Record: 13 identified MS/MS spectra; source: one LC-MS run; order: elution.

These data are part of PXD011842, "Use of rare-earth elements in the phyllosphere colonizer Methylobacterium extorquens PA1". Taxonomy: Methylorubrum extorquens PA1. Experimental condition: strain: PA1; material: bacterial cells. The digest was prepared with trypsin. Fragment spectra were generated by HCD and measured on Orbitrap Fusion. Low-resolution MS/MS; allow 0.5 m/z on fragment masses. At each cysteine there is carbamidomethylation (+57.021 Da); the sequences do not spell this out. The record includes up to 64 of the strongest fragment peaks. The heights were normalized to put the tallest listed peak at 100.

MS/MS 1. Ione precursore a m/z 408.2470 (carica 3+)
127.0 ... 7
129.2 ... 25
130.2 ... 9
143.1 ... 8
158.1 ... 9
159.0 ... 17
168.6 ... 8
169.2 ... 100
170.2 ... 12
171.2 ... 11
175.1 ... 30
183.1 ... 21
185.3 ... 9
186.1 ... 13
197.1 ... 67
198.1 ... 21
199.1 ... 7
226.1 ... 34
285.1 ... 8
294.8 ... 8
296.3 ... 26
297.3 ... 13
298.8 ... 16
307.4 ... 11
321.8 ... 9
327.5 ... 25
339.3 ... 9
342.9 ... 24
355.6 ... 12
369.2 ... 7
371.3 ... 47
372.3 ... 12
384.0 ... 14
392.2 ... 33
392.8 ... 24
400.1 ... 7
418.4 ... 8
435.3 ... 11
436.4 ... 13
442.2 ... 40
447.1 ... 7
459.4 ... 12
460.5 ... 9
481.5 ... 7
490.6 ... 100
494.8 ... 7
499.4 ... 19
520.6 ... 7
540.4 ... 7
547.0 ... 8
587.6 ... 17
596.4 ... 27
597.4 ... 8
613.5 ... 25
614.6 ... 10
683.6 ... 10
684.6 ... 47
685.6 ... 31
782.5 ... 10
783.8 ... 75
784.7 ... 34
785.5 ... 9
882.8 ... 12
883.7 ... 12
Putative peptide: GSVPVVANKPVR 99%
Molecular formula: C54H95N17O15; Monoisotopic mass: 1221.7194 Da; Explained intensity: 46%; Order not shown by the fragments: G1-V3, P10-V11
Annotated peaks:
175.1	y1
371.3	y3
499.4	y4
613.5	y5
307.4	y5²⁺
684.6	y6
342.9	y6²⁺
783.8	y7
392.2	y7²⁺
882.8	y8
442.2	y8²⁺
490.6	y9²⁺
327.5	y9³⁺
158.1	y1-NH3
596.4	y5-NH3
127.0	b2-H2O
372.3	y3 13C
597.4	y5-NH3 13C
614.6	y5 13C
784.7	y7 13C

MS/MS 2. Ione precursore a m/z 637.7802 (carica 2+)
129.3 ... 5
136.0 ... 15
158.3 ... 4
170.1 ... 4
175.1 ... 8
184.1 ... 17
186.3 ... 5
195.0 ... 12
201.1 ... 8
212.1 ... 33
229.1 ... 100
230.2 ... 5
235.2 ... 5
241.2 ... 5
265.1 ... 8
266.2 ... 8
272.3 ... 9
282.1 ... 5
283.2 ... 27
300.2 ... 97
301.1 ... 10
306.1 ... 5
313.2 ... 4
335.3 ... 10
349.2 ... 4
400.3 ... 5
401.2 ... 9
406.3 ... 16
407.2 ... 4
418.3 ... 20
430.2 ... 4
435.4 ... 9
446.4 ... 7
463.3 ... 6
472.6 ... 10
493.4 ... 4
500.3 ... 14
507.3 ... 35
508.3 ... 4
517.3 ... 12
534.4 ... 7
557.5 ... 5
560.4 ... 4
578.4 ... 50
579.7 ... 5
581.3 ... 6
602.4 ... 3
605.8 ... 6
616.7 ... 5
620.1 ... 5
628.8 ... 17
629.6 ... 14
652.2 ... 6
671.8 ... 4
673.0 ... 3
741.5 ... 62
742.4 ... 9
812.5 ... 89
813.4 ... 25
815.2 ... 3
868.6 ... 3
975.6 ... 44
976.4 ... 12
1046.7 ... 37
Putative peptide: NNAYAYATACR 99%
Molecular formula: C53H79N17O18S; Monoisotopic mass: 1273.5510 Da; Explained intensity: 75%; Order not shown by the fragments: none
Annotated peaks:
175.1	y1
335.3	y2
406.3	y3
507.3	y4
578.4	y5
741.5	y6
812.5	y7
975.6	y8
1046.7	y9
229.1	b2
300.2	b3
463.3	b4
534.4	b5
158.3	y1-NH3
560.4	y5-H2O
212.1	b2-NH3
283.2	b3-NH3
446.4	b4-NH3
517.3	b5-NH3
272.3	a3
435.4	a4
628.8	p-H2O²⁺
136.0	imm. Y
407.2	y3 13C
508.3	y4 13C
742.4	y6 13C
813.4	y7 13C
976.4	y8 13C

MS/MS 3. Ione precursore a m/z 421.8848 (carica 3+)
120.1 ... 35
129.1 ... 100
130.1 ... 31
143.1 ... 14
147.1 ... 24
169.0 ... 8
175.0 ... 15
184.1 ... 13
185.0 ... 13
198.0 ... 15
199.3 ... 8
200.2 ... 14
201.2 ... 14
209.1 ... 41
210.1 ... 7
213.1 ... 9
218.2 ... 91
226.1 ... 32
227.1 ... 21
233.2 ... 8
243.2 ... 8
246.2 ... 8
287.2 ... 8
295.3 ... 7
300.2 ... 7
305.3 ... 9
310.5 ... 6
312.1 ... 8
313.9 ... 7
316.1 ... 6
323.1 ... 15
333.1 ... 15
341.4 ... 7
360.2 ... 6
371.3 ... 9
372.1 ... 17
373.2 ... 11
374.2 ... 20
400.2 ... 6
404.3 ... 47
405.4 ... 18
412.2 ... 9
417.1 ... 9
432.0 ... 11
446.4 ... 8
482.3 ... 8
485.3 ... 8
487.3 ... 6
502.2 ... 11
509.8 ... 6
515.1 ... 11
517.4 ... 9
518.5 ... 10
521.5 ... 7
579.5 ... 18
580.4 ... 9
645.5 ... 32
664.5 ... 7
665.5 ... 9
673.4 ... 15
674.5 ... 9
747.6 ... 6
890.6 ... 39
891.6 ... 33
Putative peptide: MNKPEFLADAK 99%
Molecular formula: C56H90N14O17S; Monoisotopic mass: 1262.6329 Da; Explained intensity: 43%; Source protein: Aldehyde dehydrogenase (aldA, A0A1S1P1Q5); Taxon: Methylorubrum extorquens; Order not shown by the fragments: M1-N2, P4-E5
Annotated peaks:
147.1	y1
218.2	y2
333.1	y3
404.3	y4
517.4	y5
664.5	y6
890.6	y8
509.8	y9²⁺
246.2	b2
129.1	y1-H2O
200.2	y2-H2O
201.2	y2-NH3
374.2	b3 or b6²⁺
120.1	imm. F
405.4	y4 13C

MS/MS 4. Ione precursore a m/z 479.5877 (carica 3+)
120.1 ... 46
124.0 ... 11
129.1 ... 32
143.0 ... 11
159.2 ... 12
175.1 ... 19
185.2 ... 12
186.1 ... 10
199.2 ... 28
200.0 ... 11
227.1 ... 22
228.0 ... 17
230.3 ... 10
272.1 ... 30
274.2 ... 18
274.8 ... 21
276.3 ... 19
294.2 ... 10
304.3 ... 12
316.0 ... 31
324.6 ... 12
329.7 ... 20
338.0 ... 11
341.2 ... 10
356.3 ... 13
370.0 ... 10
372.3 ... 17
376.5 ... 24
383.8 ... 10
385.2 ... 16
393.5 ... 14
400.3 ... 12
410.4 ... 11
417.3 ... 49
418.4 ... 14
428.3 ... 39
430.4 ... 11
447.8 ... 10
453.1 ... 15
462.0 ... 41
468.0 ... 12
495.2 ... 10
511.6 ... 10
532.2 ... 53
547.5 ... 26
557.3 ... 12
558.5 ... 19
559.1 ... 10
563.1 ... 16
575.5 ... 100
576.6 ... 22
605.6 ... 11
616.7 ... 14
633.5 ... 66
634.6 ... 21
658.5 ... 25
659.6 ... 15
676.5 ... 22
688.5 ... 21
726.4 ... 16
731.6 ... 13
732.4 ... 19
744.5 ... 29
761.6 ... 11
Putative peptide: ARLSFTQTDLER 99%
Molecular formula: C61H101N19O21; Monoisotopic mass: 1435.7419 Da; Explained intensity: 38%; Order not shown by the fragments: A1-R2
Annotated peaks:
175.1	y1
304.3	y2
417.3	y3
532.2	y4
633.5	y5
761.6	y6
605.6	y10²⁺
341.2	b3
428.3	b4
575.5	b5
676.5	b6
120.1	imm. F
418.4	y3 13C
576.6	b5 13C
634.6	y5 13C

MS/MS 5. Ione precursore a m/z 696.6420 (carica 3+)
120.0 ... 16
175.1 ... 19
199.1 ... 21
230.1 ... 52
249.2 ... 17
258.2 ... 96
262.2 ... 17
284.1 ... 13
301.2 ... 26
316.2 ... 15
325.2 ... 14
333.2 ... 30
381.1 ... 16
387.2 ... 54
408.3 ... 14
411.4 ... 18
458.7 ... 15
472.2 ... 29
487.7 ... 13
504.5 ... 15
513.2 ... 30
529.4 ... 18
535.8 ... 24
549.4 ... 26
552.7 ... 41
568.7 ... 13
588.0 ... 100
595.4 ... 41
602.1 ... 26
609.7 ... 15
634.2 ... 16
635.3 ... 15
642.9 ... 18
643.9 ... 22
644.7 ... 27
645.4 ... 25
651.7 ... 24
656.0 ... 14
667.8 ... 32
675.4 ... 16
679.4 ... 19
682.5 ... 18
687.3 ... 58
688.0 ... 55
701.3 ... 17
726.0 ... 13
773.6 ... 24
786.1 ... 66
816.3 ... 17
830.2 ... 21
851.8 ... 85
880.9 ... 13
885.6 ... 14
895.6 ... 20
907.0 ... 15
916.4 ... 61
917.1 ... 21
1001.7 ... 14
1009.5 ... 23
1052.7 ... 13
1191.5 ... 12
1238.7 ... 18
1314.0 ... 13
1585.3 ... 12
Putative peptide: AWEMPDGEAAEREAPDSRA 90%
Molecular formula: C86H130N26O33S; Monoisotopic mass: 2086.9014 Da; Explained intensity: 29%; Source protein: Uncharacterized protein (BK022_22425, A0A1S1P1I1); Taxon: Methylorubrum extorquens; Order not shown by the fragments: A1-W2, P5-G7, A9-D16, S17-A19
Annotated peaks:
333.2	y3
651.7	y12²⁺
786.1	y15²⁺
851.8	y16²⁺
258.2	b2
387.2	b3
916.4	b8
316.2	y3-NH3
907.0	y17-H2O²⁺
230.1	a2

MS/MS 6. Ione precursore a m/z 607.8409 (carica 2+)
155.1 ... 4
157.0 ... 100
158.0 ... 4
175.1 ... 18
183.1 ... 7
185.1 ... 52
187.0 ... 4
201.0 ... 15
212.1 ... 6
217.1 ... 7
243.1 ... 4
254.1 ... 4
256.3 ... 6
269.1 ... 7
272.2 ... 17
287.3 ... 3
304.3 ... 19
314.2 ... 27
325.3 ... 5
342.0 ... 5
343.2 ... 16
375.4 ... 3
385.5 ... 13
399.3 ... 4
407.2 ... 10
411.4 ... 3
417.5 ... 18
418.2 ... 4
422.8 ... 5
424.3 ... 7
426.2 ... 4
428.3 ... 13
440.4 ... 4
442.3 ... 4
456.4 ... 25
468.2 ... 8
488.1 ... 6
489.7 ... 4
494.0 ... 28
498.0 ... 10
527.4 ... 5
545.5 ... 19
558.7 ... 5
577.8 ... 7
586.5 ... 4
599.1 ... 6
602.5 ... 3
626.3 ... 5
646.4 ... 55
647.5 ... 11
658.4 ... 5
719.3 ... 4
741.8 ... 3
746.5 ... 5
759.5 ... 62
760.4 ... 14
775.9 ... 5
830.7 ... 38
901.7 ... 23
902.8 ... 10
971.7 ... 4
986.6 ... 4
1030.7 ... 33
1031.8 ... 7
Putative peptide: AIEAALTQIER 99%
Molecular formula: C52H91N15O18; Monoisotopic mass: 1213.6667 Da; Explained intensity: 68%; Source protein: Protein RecA (recA, A0A1S1P431); Taxon: Methylorubrum extorquens; Order not shown by the fragments: A1-I2
Annotated peaks:
175.1	y1
304.3	y2
417.5	y3
545.5	y4
646.4	y5
759.5	y6
830.7	y7
901.7	y8
1030.7	y9
185.1	b2
314.2	b3
385.5	b4
456.4	b5
287.3	y2-NH3
399.3	y3-H2O
527.4	y4-H2O
428.3	a5
157.0	a2 or y1-H2O
599.1	p-H2O²⁺
647.5	y5 13C
760.4	y6 13C
902.8	y8 13C
1031.8	y9 13C

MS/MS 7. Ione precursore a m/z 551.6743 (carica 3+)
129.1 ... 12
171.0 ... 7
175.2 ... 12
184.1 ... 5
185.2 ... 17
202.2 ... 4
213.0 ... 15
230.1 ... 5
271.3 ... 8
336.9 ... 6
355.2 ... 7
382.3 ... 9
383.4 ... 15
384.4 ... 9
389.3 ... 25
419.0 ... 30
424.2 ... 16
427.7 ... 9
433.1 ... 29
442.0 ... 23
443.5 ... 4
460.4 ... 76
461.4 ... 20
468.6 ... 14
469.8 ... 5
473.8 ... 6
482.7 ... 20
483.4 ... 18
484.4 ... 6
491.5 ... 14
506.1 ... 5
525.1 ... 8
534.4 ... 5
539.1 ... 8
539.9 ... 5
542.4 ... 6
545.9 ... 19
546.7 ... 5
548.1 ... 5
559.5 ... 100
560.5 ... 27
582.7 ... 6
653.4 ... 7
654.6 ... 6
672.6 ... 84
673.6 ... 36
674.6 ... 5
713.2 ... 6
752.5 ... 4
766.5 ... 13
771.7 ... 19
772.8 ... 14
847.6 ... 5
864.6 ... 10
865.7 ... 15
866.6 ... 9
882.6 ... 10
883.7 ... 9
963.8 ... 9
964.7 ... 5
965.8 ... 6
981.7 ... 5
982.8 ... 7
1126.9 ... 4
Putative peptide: QTGLKPSAVVIVATIR 90%
Molecular formula: C74H133N21O21; Monoisotopic mass: 1651.9985 Da; Explained intensity: 65%; Source protein: Formate--tetrahydrofolate ligase (fhs, A9VZT0); Taxon: Methylorubrum extorquens; Order not shown by the fragments: Q1-T2, G3-L4, K5-V9, T14-I15
Annotated peaks:
175.2	y1
389.3	y3
460.4	y4
559.5	y5
672.6	y6
336.9	y6²⁺
771.7	y7
419.0	y12³⁺
230.1	b2
882.6	b9
442.0	b9²⁺
981.7	b10
491.5	b10²⁺
548.1	b11²⁺
271.3	y2-NH3
542.4	y5-NH3
382.3	b4-H2O
766.5	b8-NH3
383.4	b8-H2O²⁺
864.6	b9-H2O
433.1	b9-H2O²⁺
202.2	a2
545.9	p-H2O³⁺
461.4	y4 13C
560.5	y5 13C
673.6	y6 13C

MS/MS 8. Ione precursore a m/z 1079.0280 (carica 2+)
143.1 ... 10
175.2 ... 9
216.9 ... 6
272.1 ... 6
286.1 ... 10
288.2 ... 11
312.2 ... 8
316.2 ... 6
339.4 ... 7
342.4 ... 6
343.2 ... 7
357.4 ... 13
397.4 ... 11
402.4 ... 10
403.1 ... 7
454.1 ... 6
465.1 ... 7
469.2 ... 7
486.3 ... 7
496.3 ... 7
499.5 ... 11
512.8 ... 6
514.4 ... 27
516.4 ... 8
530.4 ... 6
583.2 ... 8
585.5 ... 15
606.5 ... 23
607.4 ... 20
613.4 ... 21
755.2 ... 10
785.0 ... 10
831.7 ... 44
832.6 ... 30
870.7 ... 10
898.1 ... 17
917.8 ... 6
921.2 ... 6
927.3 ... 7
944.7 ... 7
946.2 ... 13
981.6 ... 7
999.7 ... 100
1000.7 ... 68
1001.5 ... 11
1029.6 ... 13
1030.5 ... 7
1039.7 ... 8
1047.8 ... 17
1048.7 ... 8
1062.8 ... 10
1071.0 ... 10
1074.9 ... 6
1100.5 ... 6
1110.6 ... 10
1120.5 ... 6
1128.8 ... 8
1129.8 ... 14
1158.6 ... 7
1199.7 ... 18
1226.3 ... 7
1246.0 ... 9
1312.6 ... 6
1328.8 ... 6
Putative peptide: VDGIEVSEEAEPAPGAGFNIR 99%
Molecular formula: C93H145N25O34; Monoisotopic mass: 2156.0386 Da; Explained intensity: 56%; Order not shown by the fragments: V1-G3, I4-E5, S7-E8, P12-A13, P14-A16, G17-F18
Annotated peaks:
175.2	y1
288.2	y2
402.4	y3
606.5	y5
831.7	y8
999.7	y10
1128.8	y11
1199.7	y12
1328.8	y13
272.1	b3
514.4	b5
613.4	b6
1029.6	b10
1158.6	b11
981.6	y10-H2O
1110.6	y11-H2O
496.3	b5-H2O
357.4	a4
486.3	a5
585.5	a6
832.6	y8 13C
1000.7	y10 13C
1030.5	b10 13C

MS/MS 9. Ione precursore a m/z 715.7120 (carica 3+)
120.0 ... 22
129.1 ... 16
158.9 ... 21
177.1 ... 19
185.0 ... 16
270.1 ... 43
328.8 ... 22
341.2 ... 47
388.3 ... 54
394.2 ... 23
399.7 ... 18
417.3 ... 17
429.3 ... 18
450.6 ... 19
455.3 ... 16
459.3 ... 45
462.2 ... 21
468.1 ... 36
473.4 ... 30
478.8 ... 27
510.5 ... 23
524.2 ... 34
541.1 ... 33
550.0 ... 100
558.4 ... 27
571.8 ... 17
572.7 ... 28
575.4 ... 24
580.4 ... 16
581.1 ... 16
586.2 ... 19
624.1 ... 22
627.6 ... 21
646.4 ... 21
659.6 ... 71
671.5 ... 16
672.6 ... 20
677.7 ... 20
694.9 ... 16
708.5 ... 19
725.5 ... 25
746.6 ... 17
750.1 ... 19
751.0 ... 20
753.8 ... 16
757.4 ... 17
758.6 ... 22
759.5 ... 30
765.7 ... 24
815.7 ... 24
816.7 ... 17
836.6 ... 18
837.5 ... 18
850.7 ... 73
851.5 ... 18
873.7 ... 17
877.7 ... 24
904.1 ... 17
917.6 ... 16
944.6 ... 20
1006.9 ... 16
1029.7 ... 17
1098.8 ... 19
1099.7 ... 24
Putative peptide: GFSGLIASGSVAPGDAVTVAPSGK 90%
Molecular formula: C94H153N25O32; Monoisotopic mass: 2144.1113 Da; Explained intensity: 31%; Source protein: Sulfate adenylyltransferase subunit 1 (cysN, A9W4X1); Taxon: Methylorubrum extorquens; Order not shown by the fragments: G1-I6, S8-A12, P13-G14, D15-A16, P21-K24
Annotated peaks:
388.3	y4
459.3	y5
558.4	y6
659.6	y7
758.6	y8
944.6	y10
1098.8	y12
550.0	y12²⁺
575.4	b6
646.4	b7
524.2	b12²⁺
1029.7	b12-H2O
177.1	a2
120.0	imm. F

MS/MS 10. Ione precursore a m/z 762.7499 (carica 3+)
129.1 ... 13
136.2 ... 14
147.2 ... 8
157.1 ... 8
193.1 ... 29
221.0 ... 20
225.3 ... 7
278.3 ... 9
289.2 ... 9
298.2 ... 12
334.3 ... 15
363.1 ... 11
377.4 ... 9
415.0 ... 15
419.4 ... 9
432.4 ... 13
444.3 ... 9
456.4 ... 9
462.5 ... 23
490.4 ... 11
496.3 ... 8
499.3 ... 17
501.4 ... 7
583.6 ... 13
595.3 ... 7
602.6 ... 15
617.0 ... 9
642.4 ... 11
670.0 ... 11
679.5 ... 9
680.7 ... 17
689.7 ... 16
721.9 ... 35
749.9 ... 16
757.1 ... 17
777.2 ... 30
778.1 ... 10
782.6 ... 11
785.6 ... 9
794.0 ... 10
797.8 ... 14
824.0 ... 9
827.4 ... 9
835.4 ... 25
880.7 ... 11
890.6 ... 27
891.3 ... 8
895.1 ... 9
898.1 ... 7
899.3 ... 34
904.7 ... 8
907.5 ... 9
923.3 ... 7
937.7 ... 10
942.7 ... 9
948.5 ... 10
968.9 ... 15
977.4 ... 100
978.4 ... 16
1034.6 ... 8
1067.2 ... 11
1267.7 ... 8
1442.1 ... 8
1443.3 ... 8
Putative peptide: GYLGVQVQPVTKDIADGLGLDK 99%
Molecular formula: C102H168N26O33; Monoisotopic mass: 2285.2267 Da; Explained intensity: 41%; Order not shown by the fragments: G1-Y2, G4-V5, V7-Q8, V10-I14, A15-D16, G17-L18, G19-D21
Annotated peaks:
147.2	y1
432.4	y4
602.6	y6
1442.1	y14
721.9	y14²⁺
835.4	y16²⁺
899.3	y17²⁺
977.4	y19²⁺
221.0	b2
334.3	b3
490.4	b5
942.7	b9
749.9	b14²⁺
193.1	a2
785.6	y15²⁺ or b15²⁺
757.1	p-H2O³⁺
136.2	imm. Y

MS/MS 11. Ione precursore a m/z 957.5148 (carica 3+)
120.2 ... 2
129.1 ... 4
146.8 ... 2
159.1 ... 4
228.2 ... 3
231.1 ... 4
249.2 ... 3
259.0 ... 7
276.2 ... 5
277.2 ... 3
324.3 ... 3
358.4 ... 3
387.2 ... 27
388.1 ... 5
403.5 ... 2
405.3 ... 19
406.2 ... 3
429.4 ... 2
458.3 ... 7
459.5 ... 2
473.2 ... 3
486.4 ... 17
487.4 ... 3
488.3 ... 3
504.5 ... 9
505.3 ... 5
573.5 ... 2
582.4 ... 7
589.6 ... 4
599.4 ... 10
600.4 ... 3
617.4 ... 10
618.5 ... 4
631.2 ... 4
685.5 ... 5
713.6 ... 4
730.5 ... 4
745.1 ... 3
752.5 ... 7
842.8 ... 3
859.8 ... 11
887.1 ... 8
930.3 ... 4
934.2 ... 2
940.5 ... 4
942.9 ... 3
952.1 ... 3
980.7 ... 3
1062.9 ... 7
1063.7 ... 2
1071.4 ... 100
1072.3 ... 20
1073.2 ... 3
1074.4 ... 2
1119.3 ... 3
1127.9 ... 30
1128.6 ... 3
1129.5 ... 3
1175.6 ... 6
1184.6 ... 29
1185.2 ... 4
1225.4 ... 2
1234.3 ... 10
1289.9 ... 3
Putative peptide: EFQVLLPANELEDRLNTELSNIKGK 90%
Molecular formula: C126H208N34O42; Monoisotopic mass: 2869.5185 Da; Explained intensity: 59%; Source protein: Trigger factor (tig, A9W5F4); Taxon: Methylorubrum extorquens; Order not shown by the fragments: E1-Q3, P7-N9, E10-K25
Annotated peaks:
930.3	y16²⁺
1071.4	y19²⁺
1127.9	y20²⁺
1184.6	y21²⁺
405.3	b3
504.5	b4
617.4	b5
730.5	b6
859.8	y23-H2O³⁺
387.2	b3-H2O
486.4	b4-H2O
599.4	b5-H2O
249.2	a2
120.2	imm. F
388.1	b3-H2O 13C
406.2	b3 13C
618.5	b5 13C

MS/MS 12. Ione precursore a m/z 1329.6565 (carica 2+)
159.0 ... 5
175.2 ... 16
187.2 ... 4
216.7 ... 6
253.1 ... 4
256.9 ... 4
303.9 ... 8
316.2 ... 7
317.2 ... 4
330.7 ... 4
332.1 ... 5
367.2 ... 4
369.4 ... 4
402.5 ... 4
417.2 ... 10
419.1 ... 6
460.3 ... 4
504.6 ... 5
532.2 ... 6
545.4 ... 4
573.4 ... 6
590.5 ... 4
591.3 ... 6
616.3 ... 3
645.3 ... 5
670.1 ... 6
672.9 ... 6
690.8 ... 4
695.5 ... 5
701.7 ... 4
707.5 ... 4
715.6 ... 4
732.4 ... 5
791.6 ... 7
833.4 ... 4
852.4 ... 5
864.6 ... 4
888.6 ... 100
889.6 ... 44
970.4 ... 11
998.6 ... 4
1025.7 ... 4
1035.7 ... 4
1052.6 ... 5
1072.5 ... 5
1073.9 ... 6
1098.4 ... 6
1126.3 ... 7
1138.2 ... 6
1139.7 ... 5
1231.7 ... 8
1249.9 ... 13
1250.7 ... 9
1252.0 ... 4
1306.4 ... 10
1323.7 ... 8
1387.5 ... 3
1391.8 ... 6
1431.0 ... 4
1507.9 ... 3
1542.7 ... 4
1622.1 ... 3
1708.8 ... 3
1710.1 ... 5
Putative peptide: LFSALDGFVSTEAAPTYPPYNIER 99%
Molecular formula: C123H180N28O38; Monoisotopic mass: 2657.3013 Da; Explained intensity: 45%; Source protein: Heat shock protein Hsp20 (Mchl_5016, B7KTG1); Taxon: Methylorubrum extorquens; Order not shown by the fragments: L1-A4, D6-V9, S10-Y17, P18-N21, I22-E23
Annotated peaks:
175.2	y1
417.2	y3
888.6	y7
1708.8	y15
419.1	b4
532.2	b5
1231.7	y10-H2O
833.4	b8-H2O
1250.7	b12-NH3
1249.9	y10 or b12-H2O
889.6	y7 13C

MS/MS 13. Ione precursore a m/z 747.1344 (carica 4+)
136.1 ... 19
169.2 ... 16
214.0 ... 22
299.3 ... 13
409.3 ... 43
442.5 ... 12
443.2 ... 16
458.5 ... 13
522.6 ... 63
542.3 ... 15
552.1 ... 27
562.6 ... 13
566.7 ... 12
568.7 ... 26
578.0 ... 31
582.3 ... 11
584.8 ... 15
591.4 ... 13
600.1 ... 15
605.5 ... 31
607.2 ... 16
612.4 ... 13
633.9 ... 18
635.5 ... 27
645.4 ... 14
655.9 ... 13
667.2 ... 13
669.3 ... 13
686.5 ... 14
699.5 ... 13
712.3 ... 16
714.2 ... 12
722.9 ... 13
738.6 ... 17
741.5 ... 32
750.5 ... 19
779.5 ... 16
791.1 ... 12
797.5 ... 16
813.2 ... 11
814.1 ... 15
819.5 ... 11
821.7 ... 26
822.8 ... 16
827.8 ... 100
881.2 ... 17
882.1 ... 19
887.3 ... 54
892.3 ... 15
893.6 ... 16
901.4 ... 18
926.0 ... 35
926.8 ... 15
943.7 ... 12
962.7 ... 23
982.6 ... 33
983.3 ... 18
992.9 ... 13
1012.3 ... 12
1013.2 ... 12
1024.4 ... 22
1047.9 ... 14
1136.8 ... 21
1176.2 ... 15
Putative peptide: AGKDRENASIGLYDYPVLMAADILAYR 90%
Molecular formula: C133H209N35O41S; Monoisotopic mass: 2984.5066 Da; Explained intensity: 37%; Source protein: Tryptophan--tRNA ligase (trpS, Q8RP97); Taxon: Methylorubrum extorquens; Order not shown by the fragments: A1-L12, Y13-Y15, P16-V17, L18-M19, A25-R27
Annotated peaks:
409.3	y3
522.6	y4
635.5	y5
750.5	y6
821.7	y7
1136.8	y10
667.2	y12²⁺
887.3	y15²⁺
607.2	b12²⁺
827.8	b15²⁺
926.0	b17²⁺
1047.9	b19²⁺
1176.2	b22²⁺
136.1	imm. Y
822.8	y7 13C